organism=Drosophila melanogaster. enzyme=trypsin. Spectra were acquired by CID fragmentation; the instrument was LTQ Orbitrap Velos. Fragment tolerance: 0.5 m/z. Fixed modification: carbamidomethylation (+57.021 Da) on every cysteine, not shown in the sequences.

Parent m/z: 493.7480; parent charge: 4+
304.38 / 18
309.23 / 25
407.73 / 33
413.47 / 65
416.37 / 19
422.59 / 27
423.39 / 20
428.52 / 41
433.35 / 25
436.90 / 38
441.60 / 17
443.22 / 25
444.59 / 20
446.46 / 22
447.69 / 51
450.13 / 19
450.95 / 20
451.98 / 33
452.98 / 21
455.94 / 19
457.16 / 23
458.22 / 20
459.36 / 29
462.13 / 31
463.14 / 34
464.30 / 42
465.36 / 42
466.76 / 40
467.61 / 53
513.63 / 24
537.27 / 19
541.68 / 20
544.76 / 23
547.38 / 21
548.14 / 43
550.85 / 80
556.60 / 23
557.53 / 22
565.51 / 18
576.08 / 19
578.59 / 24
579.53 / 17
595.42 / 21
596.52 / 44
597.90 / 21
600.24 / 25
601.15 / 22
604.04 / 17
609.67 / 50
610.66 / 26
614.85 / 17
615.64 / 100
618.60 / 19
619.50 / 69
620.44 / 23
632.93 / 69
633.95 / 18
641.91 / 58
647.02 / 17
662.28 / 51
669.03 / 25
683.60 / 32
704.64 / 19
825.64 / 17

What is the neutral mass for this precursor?
In daltons, 1970.963, from (m/z − 1.00728) × 4.

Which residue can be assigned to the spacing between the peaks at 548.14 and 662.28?
The match is asparagine (N): gap 114.14, residue mass 114.04.

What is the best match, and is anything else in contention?
KGHEIAVHSITHNDEER
Certainty: 99%

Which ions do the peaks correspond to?
548.14  y4
662.28  y5
619.50  y10^2
413.47  y10^3
669.03  y11^2
596.52  y15^3
451.98  b4
436.90  b8^2
550.85  y9^2 or y14^3

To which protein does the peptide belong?
RE22242p (serp, Q86P23), residues 256 to 272.

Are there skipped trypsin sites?
The enzyme failed to cut after K1, giving a count of 1.